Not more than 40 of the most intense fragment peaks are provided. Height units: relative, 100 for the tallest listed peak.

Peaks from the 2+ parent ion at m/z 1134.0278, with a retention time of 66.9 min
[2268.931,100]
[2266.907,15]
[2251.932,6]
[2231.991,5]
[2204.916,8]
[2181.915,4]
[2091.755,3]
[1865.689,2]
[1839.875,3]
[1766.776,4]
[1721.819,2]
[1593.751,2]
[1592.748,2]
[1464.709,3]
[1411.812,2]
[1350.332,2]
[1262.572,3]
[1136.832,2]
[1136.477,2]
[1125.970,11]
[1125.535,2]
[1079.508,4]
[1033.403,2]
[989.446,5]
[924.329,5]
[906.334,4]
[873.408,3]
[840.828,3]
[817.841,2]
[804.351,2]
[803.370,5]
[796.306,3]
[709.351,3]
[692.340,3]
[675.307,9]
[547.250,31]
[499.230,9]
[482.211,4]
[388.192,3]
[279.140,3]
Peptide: GNQGAAPIQNQQAWQQPGNPY
Certainty: good, 90%
Not ruled out: nothing close
Calculated mass: 2266.0515 Da; Protein: Cysteine-rich tail protein 1 (CYSRT1, A8MQ03); Organism: Homo sapiens; Neutral mass: 2266.041 Da; Termini: one end was not made by the enzyme; Residues the ladder does not order: G1-A5, P7-I8, Q9-Q11, Q12-A13, P17-Y21
Labelled peaks:
m/z 547.25: y5+
m/z 675.31: y6+ +Q
m/z 803.37: y7+ +Q
m/z 989.45: y8+ +W
m/z 1839.88: y16+
m/z 499.23: b6+
m/z 709.35: b8+ +PI
m/z 1079.51: b11+ +QNQ
m/z 1464.71: b14+ +QAW
m/z 1592.75: b15+ +Q
m/z 692.34: b8-NH3+
m/z 1125.54: prec-NH3++
m/z 1593.75: b15+ isotope

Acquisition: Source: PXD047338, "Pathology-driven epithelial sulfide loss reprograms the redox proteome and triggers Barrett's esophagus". This sample is of Homo sapiens origin. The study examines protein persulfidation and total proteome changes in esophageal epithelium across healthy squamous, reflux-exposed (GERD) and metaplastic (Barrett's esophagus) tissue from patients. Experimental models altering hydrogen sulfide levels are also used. The sample: material: esophageal biopsy. The digest was prepared with trypsin. Instrument used: timsTOF Pro 2.